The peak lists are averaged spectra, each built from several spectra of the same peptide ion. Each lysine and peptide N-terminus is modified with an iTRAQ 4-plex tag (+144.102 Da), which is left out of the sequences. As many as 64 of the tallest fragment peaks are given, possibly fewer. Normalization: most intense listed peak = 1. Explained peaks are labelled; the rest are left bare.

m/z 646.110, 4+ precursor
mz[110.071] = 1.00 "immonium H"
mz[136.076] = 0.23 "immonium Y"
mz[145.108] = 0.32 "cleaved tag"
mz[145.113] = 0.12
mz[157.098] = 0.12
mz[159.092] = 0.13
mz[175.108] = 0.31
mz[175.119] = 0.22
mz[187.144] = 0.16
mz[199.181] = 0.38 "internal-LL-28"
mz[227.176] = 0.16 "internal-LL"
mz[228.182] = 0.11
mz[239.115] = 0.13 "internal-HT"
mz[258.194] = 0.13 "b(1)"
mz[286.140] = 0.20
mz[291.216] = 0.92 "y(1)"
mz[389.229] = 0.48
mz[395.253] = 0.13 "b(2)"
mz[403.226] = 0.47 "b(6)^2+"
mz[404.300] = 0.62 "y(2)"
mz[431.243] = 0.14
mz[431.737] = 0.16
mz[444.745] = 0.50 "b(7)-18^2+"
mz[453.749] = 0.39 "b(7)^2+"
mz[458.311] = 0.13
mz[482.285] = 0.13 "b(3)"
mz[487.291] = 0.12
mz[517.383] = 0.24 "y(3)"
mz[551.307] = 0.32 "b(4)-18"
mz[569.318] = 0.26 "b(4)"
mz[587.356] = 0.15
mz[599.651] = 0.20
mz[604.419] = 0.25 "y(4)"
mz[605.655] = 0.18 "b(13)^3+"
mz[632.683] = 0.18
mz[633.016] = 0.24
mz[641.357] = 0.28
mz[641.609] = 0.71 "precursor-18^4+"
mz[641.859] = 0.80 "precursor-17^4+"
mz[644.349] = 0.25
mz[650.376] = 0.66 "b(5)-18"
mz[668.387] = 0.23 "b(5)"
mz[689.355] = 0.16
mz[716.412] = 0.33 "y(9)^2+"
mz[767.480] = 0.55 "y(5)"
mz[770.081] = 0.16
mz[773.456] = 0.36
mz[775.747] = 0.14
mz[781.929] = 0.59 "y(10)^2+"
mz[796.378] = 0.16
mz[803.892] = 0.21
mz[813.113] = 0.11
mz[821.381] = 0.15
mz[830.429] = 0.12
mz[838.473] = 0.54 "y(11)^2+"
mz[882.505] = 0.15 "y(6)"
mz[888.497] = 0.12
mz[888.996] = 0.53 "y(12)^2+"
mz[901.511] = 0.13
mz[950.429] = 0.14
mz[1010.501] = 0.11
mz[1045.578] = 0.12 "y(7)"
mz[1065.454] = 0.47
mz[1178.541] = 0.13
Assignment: IHSSVHTIMNKYDYSLLK
Posterior probability: 99%
Runners-up: none in contention
Calculated mass: 2580.4099 Da; Backbone bonds with an ion: 16 of 17; Order not shown by the fragments: N10-K11

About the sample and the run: Material from Plasmodium falciparum was analysed. Ion dissociation was performed by HCD.